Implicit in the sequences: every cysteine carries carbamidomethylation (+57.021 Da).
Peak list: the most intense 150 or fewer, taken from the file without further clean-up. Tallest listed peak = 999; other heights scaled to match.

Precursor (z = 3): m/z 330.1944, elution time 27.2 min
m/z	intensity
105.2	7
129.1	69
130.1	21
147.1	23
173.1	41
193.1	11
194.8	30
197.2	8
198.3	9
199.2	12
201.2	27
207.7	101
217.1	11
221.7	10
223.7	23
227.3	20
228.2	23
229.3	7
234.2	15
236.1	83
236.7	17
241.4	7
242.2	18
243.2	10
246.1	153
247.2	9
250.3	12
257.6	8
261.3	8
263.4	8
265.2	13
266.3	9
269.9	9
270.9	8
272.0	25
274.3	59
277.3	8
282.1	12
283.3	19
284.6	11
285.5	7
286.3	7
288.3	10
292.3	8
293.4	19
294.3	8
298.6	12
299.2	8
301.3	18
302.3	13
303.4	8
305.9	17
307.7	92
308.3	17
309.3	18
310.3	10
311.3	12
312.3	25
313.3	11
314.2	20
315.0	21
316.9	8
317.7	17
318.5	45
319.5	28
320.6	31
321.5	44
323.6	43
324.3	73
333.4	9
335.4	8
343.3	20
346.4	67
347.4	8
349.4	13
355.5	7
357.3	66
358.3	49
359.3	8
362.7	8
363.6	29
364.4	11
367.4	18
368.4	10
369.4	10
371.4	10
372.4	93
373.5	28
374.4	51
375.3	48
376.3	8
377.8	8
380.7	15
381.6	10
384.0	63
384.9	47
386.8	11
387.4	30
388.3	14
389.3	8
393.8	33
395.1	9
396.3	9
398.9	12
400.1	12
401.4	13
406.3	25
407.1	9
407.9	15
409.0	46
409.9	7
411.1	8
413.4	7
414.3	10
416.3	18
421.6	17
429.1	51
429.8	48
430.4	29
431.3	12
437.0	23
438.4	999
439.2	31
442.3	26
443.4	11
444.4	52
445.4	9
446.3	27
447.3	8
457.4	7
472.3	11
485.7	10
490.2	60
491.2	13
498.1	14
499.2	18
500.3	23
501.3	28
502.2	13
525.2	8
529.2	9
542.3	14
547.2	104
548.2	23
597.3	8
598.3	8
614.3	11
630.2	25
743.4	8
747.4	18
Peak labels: 147.1 -> y1 +K, 246.1 -> y2 +V, 490.2 -> y4 +DE, 547.2 -> y5 +G, 438.4 -> y8++ +KSL, 442.3 -> b4, 307.7 -> b6++ +GD, 372.4 -> b7++ +E, 491.2 -> y4 13C, 548.2 -> y5 13C
Best candidate: IKSLGDEVK, probability 0.99
Chemical formula: C43H77N11O15
Precursor mass error: +1.3 ppm
Explained intensity: 36%
Order taken from the database: K2-L4

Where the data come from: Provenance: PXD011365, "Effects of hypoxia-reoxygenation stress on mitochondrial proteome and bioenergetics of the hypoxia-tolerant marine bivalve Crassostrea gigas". Species of origin: Magallana gigas. The sample: material: gill mitochondria; extract: phosphoprotein-enriched mitochondrial proteins. Protein digestion was performed with trypsin. MS2 fragmentation method: CID. Expect fragment mass errors of up to 0.5 m/z.